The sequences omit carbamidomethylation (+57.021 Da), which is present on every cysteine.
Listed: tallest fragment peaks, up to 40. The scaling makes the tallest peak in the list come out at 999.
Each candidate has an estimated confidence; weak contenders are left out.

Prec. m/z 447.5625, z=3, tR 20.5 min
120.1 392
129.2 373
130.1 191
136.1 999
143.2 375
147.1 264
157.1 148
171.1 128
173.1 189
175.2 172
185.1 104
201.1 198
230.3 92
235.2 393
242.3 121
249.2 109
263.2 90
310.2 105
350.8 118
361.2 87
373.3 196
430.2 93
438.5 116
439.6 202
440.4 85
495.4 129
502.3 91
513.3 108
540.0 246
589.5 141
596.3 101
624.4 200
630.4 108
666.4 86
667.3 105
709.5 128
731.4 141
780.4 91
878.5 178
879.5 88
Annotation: Imm-F = 120.1; y1-H2O = 129.2; Imm-Y = 136.1; y1 = 147.1; a2 = 235.2; b2 = 263.2; y3 = 373.3; y7++ = 439.6; y4 = 502.3; y9++ = 540.0; y5 = 630.4; y6 = 731.4; y7 = 878.5; y7 isotope = 879.5
Suggested sequence: YVAEFTKEPEK - 99%
Modified residues: none
Explained intensity: 52%
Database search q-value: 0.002
Protein: 14-3-3 domain-containing protein (A0A913Y920)
Protein's organism: Exaiptasia diaphana
Order not shown by the fragments: Y1-V2, A3-E4, P9-E10

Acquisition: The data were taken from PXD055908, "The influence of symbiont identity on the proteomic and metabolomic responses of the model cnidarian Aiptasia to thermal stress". Taxon: Exaiptasia diaphana. Sample conditions: material: host tissue fraction (symbionts removed). Digest: trypsin. The mass spectrometer used was Orbitrap Fusion Lumos, with HCD as the fragmentation method. The fragment scans are low resolution (about ±0.5 m/z).